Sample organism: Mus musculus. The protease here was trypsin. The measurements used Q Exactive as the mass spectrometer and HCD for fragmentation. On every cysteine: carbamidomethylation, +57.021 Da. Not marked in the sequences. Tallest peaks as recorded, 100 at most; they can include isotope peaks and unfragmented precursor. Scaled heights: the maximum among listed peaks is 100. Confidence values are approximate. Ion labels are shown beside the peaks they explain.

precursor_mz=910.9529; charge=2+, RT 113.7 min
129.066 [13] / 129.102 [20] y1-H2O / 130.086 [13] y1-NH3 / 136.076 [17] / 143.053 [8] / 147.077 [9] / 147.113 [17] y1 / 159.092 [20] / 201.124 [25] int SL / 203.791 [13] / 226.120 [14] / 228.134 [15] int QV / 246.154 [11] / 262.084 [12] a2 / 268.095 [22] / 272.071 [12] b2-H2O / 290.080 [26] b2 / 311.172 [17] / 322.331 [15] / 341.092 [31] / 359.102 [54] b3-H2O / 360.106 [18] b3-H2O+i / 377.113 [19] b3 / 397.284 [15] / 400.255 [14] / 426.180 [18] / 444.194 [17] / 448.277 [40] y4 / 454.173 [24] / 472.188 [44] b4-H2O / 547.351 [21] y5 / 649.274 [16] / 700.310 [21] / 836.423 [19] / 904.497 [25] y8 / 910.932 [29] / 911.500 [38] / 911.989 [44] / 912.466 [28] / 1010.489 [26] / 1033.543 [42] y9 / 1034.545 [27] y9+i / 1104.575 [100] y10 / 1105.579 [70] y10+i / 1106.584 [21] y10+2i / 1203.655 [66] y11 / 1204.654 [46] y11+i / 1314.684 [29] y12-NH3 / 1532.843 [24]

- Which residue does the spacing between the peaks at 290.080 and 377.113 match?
  Spacing 87.033 -> serine (S), residue mass 87.032.

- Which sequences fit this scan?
  ECSLQVAEDELVSTLK
Match confidence: 99%

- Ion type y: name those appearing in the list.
  y1, y4, y5, y8, y9, y10 and y11.

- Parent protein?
  Ubiquitin-like protein 4A (Ubl4a, P21126), residues 12 to 27; number of other genes with the same peptide: 2.

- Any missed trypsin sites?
  Missed sites: 0.